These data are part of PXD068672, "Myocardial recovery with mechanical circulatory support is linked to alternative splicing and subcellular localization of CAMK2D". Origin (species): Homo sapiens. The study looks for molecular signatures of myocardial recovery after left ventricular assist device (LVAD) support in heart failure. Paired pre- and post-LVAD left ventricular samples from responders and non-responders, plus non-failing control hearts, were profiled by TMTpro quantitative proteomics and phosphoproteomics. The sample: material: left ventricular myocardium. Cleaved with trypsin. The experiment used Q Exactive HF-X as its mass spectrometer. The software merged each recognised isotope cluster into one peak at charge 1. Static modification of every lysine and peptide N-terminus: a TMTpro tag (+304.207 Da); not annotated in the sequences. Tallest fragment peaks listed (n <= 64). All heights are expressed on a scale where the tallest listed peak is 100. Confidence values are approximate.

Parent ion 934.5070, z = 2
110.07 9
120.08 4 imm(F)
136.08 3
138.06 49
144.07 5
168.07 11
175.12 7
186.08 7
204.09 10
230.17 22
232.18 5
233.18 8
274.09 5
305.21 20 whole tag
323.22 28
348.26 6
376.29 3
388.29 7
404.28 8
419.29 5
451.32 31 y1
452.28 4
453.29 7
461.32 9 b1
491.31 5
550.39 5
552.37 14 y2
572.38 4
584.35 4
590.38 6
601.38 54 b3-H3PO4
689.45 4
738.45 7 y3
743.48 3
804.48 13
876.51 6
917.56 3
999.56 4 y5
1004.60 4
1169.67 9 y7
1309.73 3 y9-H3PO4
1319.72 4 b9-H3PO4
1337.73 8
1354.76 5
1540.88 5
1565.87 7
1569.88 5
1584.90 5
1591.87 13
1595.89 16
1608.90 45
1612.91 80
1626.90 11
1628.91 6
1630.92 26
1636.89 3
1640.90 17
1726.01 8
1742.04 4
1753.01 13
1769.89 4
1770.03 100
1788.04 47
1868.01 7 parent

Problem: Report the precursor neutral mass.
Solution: It comes to 1866.999 Da, via (m/z − 1.00728) × 2.

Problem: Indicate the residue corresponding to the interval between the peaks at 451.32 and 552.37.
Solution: The gap amounts to 101.05; the matching residue is threonine (T) at residue mass 101.05.

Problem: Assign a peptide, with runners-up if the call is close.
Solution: RGT[Phospho]GINFWTK (confident, 99%)

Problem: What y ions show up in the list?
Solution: y1, y2, y3, y5 and y7.